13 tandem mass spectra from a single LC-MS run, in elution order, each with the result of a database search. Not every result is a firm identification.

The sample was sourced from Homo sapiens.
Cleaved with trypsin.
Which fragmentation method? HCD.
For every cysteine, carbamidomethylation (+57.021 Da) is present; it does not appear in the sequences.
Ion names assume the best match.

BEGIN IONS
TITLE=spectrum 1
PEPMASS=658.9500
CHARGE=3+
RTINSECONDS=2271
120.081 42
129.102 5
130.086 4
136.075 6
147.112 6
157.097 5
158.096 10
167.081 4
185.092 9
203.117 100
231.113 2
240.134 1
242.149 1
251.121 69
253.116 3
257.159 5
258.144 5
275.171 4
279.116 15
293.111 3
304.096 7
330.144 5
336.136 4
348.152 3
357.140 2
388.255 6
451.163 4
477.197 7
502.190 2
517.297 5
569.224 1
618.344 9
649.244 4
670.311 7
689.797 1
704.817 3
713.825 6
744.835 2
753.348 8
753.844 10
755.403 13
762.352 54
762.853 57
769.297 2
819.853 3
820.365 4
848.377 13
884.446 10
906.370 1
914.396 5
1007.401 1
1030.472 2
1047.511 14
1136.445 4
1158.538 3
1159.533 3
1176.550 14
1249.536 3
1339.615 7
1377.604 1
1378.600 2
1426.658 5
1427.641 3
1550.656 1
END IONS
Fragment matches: 147.11 [y1], 275.17 [y2], 388.26 [y3], 517.30 [y4], 618.34 [y5], 755.40 [y6], 884.45 [y7], 1047.51 [y8], 1176.55 [y9], 1339.62 [y10], 670.31 [y10 2+], 1426.66 [y11], 713.83 [y11 2+], 762.35 [y12 2+], 848.38 [y14 2+], 279.12 [b2], 336.14 [b3], 451.16 [b4], 129.10 [y1-H2O], 130.09 [y1-NH3], 257.16 [y2-H2O], 258.14 [y2-NH3], 1030.47 [y8-NH3], 1158.54 [y9-H2O], 1159.53 [y9-NH3], 704.82 [y11-H2O 2+], 753.35 [y12-H2O 2+], 753.84 [y12-NH3 2+], 251.12 [a2], 157.10 [PS-CO internal], 167.08 [PS-H2O internal], 185.09 [PS internal], 242.15 [LQ internal], 293.11 [YE internal], 304.10 [MGD internal], 330.14 [PSY-H2O internal], 348.15 [PSY internal], 357.14 [GDPS internal], 477.20 [PSYE internal], 769.30 [PSYEYE internal], 120.08 [imm F], 136.08 [imm Y], 762.85 [y12 2+ isotope]
Best hit: FMGDPSYEYEHTELQK with an M+1 precursor
ID confidence: good, 90%
Cleavages seen: 14 of 15
Protein's organism: Homo sapiens

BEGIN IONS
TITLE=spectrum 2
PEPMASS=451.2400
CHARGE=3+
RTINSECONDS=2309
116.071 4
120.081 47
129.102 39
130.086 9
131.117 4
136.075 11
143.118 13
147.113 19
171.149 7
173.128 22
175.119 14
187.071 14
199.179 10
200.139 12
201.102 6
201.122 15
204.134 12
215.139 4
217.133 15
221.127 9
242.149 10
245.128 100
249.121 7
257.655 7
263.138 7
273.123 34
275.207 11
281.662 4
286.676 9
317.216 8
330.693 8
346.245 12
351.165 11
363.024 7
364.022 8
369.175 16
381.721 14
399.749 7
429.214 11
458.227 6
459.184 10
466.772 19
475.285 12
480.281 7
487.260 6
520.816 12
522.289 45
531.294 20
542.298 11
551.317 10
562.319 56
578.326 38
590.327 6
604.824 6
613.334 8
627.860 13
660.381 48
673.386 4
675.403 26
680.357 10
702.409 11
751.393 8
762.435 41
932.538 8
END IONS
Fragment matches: 147.11 [y1], 275.21 [y2], 346.25 [y3], 475.29 [y4], 562.32 [y5], 281.66 [y5 2+], 675.40 [y6], 762.44 [y7], 381.72 [y7 2+], 932.54 [y9], 466.77 [y9 2+], 531.29 [y10 2+], 604.82 [y11 2+], 129.10 [y1-H2O], 130.09 [y1-NH3], 522.29 [y10-H2O 2+], 273.12 [b2-H2O], 459.18 [b4-H2O], 116.07 [a1], 263.14 [a2], 120.08 [imm F]
Best hit: [Acetyl]-TFEGLSLSEAKK
ID confidence: firm, 99%
Cleavages seen: 10 of 11
Protein's organism: Homo sapiens

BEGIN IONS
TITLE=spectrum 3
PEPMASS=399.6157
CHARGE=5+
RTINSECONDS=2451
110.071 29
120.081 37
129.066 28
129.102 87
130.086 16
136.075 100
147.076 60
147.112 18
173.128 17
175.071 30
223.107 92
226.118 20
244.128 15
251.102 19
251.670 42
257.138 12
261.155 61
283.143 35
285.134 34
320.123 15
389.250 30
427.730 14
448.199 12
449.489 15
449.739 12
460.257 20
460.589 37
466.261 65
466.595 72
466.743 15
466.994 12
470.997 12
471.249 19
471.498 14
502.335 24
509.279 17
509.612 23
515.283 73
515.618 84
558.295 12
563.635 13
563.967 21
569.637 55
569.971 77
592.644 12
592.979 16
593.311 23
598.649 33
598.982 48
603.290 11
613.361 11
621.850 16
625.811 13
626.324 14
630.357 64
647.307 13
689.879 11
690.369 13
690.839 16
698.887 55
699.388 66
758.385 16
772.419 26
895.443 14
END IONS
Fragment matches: 147.11 [y1], 261.16 [y2], 389.25 [y3], 502.34 [y4], 251.67 [y4 2+], 630.36 [y10 2+], 698.89 [y11 2+], 466.26 [y11 3+], 772.42 [y12 2+], 515.28 [y12 3+], 569.64 [y13 3+], 598.65 [y14 3+], 129.10 [y1-H2O], 130.09 [y1-NH3], 244.13 [y2-NH3], 613.36 [y5-H2O], 621.85 [y10-NH3 2+], 689.88 [y11-H2O 2+], 690.37 [y11-NH3 2+], 173.13 [a2], 147.08 [SS-CO internal], 175.07 [SS internal], 223.11 [SY-CO internal], 251.10 [SY internal], 257.14 [FH-CO internal], 285.13 [FH internal], 448.20 [YFH internal], 110.07 [imm H], 120.08 [imm F], 136.08 [imm Y], 466.60 [y11 3+ isotope], 515.62 [y12 3+ isotope], 569.97 [y13 3+ isotope], 598.98 [y14 3+ isotope], 699.39 [y11 2+ isotope]
Best hit: LSSYFHFREPVELKNK
ID confidence: firm, 99%
Cleavages seen: 9 of 15
Protein's organism: Homo sapiens

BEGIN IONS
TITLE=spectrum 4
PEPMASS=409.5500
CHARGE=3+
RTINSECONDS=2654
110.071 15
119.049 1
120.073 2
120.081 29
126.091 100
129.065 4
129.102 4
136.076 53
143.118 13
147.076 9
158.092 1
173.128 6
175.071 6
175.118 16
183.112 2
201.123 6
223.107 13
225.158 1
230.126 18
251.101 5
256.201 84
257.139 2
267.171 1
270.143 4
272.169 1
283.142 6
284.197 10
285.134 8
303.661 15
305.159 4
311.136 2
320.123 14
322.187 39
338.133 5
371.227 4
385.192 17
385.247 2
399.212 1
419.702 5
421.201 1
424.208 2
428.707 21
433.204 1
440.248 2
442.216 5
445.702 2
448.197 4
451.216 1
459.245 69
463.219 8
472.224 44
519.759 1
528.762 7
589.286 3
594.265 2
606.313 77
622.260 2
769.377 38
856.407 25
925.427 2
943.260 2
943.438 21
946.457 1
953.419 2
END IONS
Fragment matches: 175.12 [y1], 322.19 [y2], 459.25 [y3], 230.13 [y3 2+], 606.31 [y4], 303.66 [y4 2+], 769.38 [y5], 385.19 [y5 2+], 856.41 [y6], 428.71 [y6 2+], 943.44 [y7], 472.22 [y7 2+], 528.76 [y8 2+], 284.20 [b2], 371.23 [b3], 158.09 [y1-NH3], 305.16 [y2-NH3], 442.22 [y3-NH3], 589.29 [y4-NH3], 419.70 [y6-H2O 2+], 925.43 [y7-H2O], 463.22 [y7-H2O 2+], 519.76 [y8-H2O 2+], 267.17 [b2-NH3], 440.25 [b4-H2O], 143.12 [a1], 256.20 [a2], 147.08 [SS-CO internal], 173.13 [LS-CO internal], 175.07 [SS internal], 183.11 [LS-H2O internal], 201.12 [LS internal], 223.11 [SY-CO internal], 251.10 [SY internal], 257.14 [FH-CO internal], 283.14 [YF-CO internal], 285.13 [FH internal], 311.14 [YF internal], 320.12 [SSY-H2O internal], 338.13 [SSY internal], 448.20 [YFH internal], 451.22 [LSSY internal], 110.07 [imm H], 120.08 [imm F], 136.08 [imm Y]
Best hit: [Acetyl]-KLSSYFHFR
ID confidence: firm, 98%
Cleavages seen: 8 of 8
Protein's organism: Homo sapiens

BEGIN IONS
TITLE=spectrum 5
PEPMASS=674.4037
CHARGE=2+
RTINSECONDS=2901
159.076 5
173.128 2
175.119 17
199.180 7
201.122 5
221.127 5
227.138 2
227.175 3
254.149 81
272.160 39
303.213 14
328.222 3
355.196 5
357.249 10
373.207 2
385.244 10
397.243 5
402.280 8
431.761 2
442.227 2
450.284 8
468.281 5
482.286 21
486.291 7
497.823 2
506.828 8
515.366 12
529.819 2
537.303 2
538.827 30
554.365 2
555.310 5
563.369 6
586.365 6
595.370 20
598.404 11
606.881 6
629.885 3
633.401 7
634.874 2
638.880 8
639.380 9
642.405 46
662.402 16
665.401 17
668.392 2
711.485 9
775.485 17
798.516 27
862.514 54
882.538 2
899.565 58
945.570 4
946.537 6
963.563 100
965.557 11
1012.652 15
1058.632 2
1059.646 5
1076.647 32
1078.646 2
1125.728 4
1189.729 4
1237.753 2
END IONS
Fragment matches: 175.12 [y1], 303.21 [y2], 402.28 [y3], 515.37 [y4], 662.40 [y5], 775.49 [y6], 862.51 [y7], 431.76 [y7 2+], 963.56 [y8], 482.29 [y8 2+], 1076.65 [y9], 538.83 [y9 2+], 1189.73 [y10], 595.37 [y10 2+], 638.88 [y11 2+], 159.08 [b2], 272.16 [b3], 385.24 [b4], 486.29 [b5], 598.40 [y5-CH4SO], 711.49 [y6-CH4SO], 798.52 [y7-CH4SO], 899.57 [y8-CH4SO], 450.28 [y8-CH4SO 2+], 1012.65 [y9-CH4SO], 1058.63 [y9-H2O], 506.83 [y9-CH4SO 2+], 529.82 [y9-H2O 2+], 1125.73 [y10-CH4SO], 563.37 [y10-CH4SO 2+], 586.37 [y10-H2O 2+], 606.88 [y11-CH4SO 2+], 629.89 [y11-H2O 2+], 254.15 [b3-H2O], 468.28 [b5-H2O], 555.31 [b6-H2O], 668.39 [b7-H2O], 357.25 [a4], 642.41 [prec-CH4SO 2+], 665.40 [prec-H2O 2+], 173.13 [SL-CO internal], 199.18 [LL-CO internal], 201.12 [SL internal], 227.18 [LL internal], 328.22 [LLT internal], 639.38 [y11 2+ isotope]
Best hit: ASLLTSLM[Oxidation]LVKR
ID confidence: firm, 99%
Cleavages seen: 11 of 11
Protein's organism: Homo sapiens

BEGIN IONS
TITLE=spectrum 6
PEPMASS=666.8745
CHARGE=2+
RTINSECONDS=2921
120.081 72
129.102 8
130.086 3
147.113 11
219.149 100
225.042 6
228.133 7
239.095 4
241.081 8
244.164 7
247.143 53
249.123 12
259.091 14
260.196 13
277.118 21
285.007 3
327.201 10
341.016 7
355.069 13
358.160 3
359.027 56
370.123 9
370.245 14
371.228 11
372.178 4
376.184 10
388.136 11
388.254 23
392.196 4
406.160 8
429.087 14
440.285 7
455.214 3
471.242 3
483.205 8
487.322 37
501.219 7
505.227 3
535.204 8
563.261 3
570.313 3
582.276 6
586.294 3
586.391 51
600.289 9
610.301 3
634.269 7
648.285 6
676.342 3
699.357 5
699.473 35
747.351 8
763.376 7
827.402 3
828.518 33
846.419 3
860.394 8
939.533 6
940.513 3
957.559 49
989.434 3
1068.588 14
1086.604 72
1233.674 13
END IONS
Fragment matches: 147.11 [y1], 260.20 [y2], 388.25 [y3], 487.32 [y4], 586.39 [y5], 699.47 [y6], 828.52 [y7], 957.56 [y8], 1086.60 [y9], 1233.67 [y10], 247.14 [b2], 376.18 [b3], 505.23 [b4], 634.27 [b5], 747.35 [b6], 846.42 [b7], 129.10 [y1-H2O], 130.09 [y1-NH3], 370.25 [y3-H2O], 371.23 [y3-NH3], 1068.59 [y9-H2O], 219.15 [a2], 228.13 [VQ internal], 241.08 [EE-H2O internal], 249.12 [FE-CO internal], 259.09 [EE internal], 277.12 [FE internal], 327.20 [VVQ internal], 370.12 [EEE-H2O internal], 388.14 [EEE internal], 406.16 [FEE internal], 440.29 [IVVQ internal], 471.24 [EEIV internal], 501.22 [EEEI internal], 535.20 [FEEE internal], 120.08 [imm F]
Best hit: VFEEEIVVQIK
ID confidence: firm, 99%
Cleavages seen: 10 of 10
Protein's organism: Homo sapiens

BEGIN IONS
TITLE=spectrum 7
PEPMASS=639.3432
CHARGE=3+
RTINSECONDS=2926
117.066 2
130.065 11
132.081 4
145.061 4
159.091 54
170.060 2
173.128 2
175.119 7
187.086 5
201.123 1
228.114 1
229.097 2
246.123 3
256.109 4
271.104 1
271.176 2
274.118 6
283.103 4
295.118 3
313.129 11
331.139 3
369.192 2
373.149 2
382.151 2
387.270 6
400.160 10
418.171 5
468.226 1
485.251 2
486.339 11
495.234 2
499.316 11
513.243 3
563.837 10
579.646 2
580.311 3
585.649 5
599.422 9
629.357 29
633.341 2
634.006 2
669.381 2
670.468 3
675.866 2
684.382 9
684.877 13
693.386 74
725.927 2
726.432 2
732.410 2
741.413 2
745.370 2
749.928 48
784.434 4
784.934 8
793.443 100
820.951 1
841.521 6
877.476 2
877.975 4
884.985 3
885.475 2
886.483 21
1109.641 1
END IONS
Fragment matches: 175.12 [y1], 387.27 [y3], 486.34 [y4], 599.42 [y5], 841.52 [y8], 499.32 [y9 2+], 563.84 [y10 2+], 629.36 [y11 2+], 693.39 [y12 2+], 749.93 [y13 2+], 793.44 [y14 2+], 886.48 [y15 2+], 145.06 [b2], 331.14 [b3], 418.17 [b4], 271.18 [y2-NH3], 1109.64 [y10-NH3], 684.38 [y12-H2O 2+], 684.88 [y12-NH3 2+], 741.41 [y13-NH3 2+], 784.43 [y14-H2O 2+], 784.93 [y14-NH3 2+], 877.48 [y15-H2O 2+], 877.98 [y15-NH3 2+], 313.13 [b3-H2O], 400.16 [b4-H2O], 513.24 [b5-H2O], 117.07 [a2], 633.34 [prec-H2O 3+], 173.13 [SI-CO internal], 201.12 [SI internal], 246.12 [SW-CO internal], 256.11 [SW-H2O internal], 274.12 [SW internal], 159.09 [imm W]
Best hit: GSWSIQMERGNALVVLR
ID confidence: firm, 99%
Cleavages seen: 12 of 16
Protein's organism: Homo sapiens

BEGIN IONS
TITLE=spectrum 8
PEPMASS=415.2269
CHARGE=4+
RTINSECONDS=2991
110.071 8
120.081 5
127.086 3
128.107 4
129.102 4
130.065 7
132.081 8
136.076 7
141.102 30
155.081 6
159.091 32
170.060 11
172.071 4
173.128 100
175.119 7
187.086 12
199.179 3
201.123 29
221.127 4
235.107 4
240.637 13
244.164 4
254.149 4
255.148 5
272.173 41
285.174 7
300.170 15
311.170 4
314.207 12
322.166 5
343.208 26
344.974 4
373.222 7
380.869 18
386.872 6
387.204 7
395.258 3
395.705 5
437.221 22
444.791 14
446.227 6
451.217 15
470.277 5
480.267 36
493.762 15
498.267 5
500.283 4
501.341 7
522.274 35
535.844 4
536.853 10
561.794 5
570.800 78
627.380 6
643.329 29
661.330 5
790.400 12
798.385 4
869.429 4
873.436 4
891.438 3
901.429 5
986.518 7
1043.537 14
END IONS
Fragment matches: 175.12 [y1], 272.17 [y2], 343.21 [y3], 480.27 [y4], 240.64 [y4 2+], 643.33 [y5], 322.17 [y5 2+], 790.40 [y6], 395.71 [y6 2+], 891.44 [y7], 446.23 [y7 2+], 386.87 [y10 3+], 201.12 [b2], 314.21 [b3], 500.28 [b4], 255.15 [y2-NH3], 873.44 [y7-H2O], 437.22 [y7-H2O 2+], 986.52 [y8-H2O], 493.76 [y8-H2O 2+], 1043.54 [y9-H2O], 522.27 [y9-H2O 2+], 570.80 [y10-H2O 2+], 173.13 [a2], 127.09 [PG-CO internal], 155.08 [PG internal], 300.17 [LW internal], 110.07 [imm H], 120.08 [imm F], 136.08 [imm Y], 159.09 [imm W], 387.20 [y10 3+ isotope]
Best hit: SLLWPGLTFYHAPR
ID confidence: firm, 99%
Cleavages seen: 10 of 13
Protein's organism: Homo sapiens

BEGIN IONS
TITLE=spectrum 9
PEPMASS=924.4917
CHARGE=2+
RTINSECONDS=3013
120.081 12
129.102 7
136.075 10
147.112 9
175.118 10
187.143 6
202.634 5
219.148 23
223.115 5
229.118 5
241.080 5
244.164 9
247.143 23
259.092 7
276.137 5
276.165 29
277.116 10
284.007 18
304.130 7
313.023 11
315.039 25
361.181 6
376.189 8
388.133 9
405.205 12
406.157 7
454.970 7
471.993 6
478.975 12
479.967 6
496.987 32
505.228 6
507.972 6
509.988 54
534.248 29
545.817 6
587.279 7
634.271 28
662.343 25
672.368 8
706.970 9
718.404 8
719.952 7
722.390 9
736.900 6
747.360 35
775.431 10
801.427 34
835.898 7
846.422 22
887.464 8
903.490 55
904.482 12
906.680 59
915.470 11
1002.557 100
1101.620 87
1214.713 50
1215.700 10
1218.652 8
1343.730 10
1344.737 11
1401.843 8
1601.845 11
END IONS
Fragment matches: 175.12 [y1], 276.17 [y2], 405.21 [y3], 534.25 [y4], 662.34 [y5], 775.43 [y6], 903.49 [y7], 1002.56 [y8], 1101.62 [y9], 1214.71 [y10], 1343.73 [y11], 672.37 [y11 2+], 736.90 [y12 2+], 1601.85 [y13], 801.43 [y13 2+], 247.14 [b2], 376.19 [b3], 505.23 [b4], 634.27 [b5], 747.36 [b6], 846.42 [b7], 722.39 [b12 2+], 219.15 [a2], 915.47 [prec-H2O 2+], 241.08 [EE-H2O internal], 259.09 [EE internal], 277.12 [FE internal], 388.13 [EEE internal], 406.16 [FEE internal], 120.08 [imm F], 1344.74 [y11 isotope]
Best hit: VFEEEIVVQIKEETR
ID confidence: firm, 99%
Cleavages seen: 13 of 14
Protein's organism: Homo sapiens

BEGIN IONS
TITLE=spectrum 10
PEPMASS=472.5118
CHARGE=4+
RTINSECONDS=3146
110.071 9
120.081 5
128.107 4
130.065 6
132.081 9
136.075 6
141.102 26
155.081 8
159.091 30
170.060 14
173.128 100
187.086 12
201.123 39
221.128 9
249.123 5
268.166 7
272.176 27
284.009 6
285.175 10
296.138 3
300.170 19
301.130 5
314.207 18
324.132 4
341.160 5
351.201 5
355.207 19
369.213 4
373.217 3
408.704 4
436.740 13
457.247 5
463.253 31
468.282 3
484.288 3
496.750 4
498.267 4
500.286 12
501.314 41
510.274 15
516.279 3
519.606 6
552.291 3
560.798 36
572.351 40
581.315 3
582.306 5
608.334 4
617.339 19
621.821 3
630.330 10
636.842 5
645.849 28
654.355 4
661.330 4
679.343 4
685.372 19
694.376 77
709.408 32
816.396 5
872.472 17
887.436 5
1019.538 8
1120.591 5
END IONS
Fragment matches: 501.31 [y4], 572.35 [y5], 709.41 [y6], 355.21 [y6 2+], 872.47 [y7], 436.74 [y7 2+], 1019.54 [y8], 510.27 [y8 2+], 1120.59 [y9], 560.80 [y9 2+], 617.34 [y10 2+], 645.85 [y11 2+], 694.38 [y12 2+], 463.25 [y12 3+], 201.12 [b2], 314.21 [b3], 500.29 [b4], 654.36 [b6], 484.29 [y4-NH3], 608.33 [y10-H2O 2+], 636.84 [y11-H2O 2+], 685.37 [y12-H2O 2+], 173.13 [a2], 155.08 [PG internal], 221.13 [TF-CO internal], 249.12 [TF internal], 268.17 [PGL internal], 272.18 [LW-CO internal], 300.17 [LW internal], 301.13 [YH internal], 341.16 [WPG internal], 369.21 [PGLT internal], 516.28 [PGLTF internal], 679.34 [PGLTFY internal], 110.07 [imm H], 120.08 [imm F], 136.08 [imm Y], 159.09 [imm W]
Best hit: SLLWPGLTFYHAPRTK
ID confidence: firm, 99%
Cleavages seen: 11 of 15
Protein's organism: Homo sapiens

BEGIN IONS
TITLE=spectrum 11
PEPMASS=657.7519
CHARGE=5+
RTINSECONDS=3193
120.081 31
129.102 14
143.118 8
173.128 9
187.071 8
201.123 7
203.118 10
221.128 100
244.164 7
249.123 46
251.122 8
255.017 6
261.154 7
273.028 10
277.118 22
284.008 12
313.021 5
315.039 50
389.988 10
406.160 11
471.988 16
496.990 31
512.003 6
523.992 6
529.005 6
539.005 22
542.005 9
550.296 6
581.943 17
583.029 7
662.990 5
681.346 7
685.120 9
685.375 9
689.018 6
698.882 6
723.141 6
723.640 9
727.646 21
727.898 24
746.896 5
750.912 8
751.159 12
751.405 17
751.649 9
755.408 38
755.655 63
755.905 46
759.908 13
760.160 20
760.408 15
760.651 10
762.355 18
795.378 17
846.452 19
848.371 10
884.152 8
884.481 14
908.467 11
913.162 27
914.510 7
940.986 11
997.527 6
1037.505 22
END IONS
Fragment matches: 261.15 [y2], 698.88 [y11 2+], 940.99 [y15 2+], 997.53 [y16 2+], 846.45 [y21 3+], 884.15 [y22 3+], 913.16 [y23 3+], 249.12 [b2], 129.10 [y1-H2O], 221.13 [a2], 120.08 [imm F], 884.48 [y22 3+ isotope]
Best hit: TFEGLSLSEAKKLSSYFHFREPVELKNK
ID confidence: good, 90%
Cleavages seen: 8 of 27
Protein's organism: Homo sapiens

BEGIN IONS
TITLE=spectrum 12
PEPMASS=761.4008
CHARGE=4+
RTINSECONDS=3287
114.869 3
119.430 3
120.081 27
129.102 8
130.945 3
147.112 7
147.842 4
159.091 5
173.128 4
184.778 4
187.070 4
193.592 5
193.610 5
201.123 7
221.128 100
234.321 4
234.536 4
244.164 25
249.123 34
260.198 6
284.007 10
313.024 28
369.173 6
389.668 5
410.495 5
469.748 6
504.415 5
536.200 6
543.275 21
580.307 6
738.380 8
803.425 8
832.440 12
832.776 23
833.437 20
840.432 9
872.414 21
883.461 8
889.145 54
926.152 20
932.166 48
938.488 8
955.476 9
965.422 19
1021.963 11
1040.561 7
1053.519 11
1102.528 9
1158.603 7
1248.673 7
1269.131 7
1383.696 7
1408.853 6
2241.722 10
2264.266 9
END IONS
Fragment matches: 147.11 [y1], 260.20 [y2], 803.43 [y20 3+], 832.44 [y21 3+], 889.15 [y23 3+], 932.17 [y24 3+], 249.12 [b2], 129.10 [y1-H2O], 1269.13 [b22-H2O 2+], 1383.70 [b24-NH3 2+], 221.13 [a2], 173.13 [LS-CO internal], 187.07 [EG internal], 201.12 [LS internal], 120.08 [imm F], 832.78 [y21 3+ isotope]
Best hit: TFEGLSLSEAKKLSSYFHFREPVELK
ID confidence: tentative, 60%

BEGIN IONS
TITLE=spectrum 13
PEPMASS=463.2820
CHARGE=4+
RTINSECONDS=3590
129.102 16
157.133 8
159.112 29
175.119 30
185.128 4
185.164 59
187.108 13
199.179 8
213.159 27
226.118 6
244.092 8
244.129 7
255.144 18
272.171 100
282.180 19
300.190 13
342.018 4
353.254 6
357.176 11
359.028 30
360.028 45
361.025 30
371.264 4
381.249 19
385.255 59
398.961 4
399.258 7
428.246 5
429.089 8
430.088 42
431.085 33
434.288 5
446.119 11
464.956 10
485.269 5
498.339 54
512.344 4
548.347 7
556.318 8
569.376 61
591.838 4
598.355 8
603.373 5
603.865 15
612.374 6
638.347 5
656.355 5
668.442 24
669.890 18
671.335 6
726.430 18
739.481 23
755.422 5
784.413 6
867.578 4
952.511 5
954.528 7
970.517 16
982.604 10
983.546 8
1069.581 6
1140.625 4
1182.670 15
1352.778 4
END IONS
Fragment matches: 175.12 [y1], 272.17 [y2], 385.26 [y3], 498.34 [y4], 569.38 [y5], 668.44 [y6], 739.48 [y7], 867.58 [y8], 434.29 [y8 2+], 982.60 [y9], 548.35 [y10 2+], 612.37 [y11 2+], 669.89 [y12 2+], 726.43 [y13 2+], 213.16 [b2], 300.19 [b3], 399.26 [b4], 512.34 [b5], 755.42 [b7], 983.55 [b9], 556.32 [b10 2+], 1182.67 [b11], 591.84 [b11 2+], 1352.78 [b13], 255.14 [y2-NH3], 603.37 [y11-H2O 2+], 603.87 [y11-NH3 2+], 282.18 [b3-H2O], 381.25 [b4-H2O], 185.16 [a2], 371.26 [a4], 157.13 [AI-CO internal], 159.11 [VS-CO internal], 185.13 [AI internal], 187.11 [VS internal], 244.09 [DQ internal], 244.13 [DK internal], 357.18 [IDQ internal], 428.25 [IDKA internal], 485.27 [QIDK internal]
Best hit: LVSVIDQIDKAVAIIPR
ID confidence: firm, 99%
Cleavages seen: 15 of 16
Protein's organism: Homo sapiens